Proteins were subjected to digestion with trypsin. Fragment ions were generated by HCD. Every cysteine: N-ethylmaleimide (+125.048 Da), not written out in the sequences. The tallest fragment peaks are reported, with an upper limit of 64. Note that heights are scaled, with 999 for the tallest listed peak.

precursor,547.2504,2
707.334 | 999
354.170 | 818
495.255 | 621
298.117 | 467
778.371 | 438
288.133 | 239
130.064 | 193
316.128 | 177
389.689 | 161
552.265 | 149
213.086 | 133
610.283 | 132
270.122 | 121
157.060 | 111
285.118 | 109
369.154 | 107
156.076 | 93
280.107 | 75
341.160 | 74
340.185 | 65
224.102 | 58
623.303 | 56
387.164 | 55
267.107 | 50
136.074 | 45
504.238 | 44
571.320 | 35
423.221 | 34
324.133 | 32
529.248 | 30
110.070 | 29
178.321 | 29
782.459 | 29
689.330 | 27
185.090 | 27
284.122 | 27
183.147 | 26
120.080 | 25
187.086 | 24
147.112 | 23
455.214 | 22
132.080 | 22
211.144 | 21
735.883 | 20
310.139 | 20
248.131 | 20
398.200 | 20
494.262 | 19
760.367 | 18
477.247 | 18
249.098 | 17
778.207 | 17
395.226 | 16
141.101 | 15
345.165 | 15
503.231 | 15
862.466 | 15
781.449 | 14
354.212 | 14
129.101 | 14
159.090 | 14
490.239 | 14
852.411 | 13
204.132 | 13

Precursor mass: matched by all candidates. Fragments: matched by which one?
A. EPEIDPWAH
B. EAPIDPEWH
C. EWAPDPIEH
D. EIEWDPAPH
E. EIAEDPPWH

C
The counts of b and y ions that match are 1 for A, 2 for B, 12 for C, 1 for D and 1 for E.

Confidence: high
Ion assignments:
156.076: y1
285.118: y2
398.200: y3
495.255: y4
248.131: y4(2+)
610.283: y5
707.334: y6
354.170: y6(2+)
778.371: y7
389.689: y7(2+)
316.128: b2
387.164: b3
267.107: y2-H2O
477.247: y4-H2O
689.330: y6-H2O
345.165: y6-H2O(2+)
760.367: y7-H2O
298.117: b2-H2O
369.154: b3-H2O
288.133: a2
183.147: int(PI-CO)
185.090: int(PD-CO)
211.144: int(PI)
213.086: int(PD)
284.122: int(APD)
310.139: int(PDP)
340.185: int(PIE)
423.221: int(PDPI)
455.214: int(DPIE)
552.265: int(PDPIE)
110.070: imm(H)
159.090: imm(W)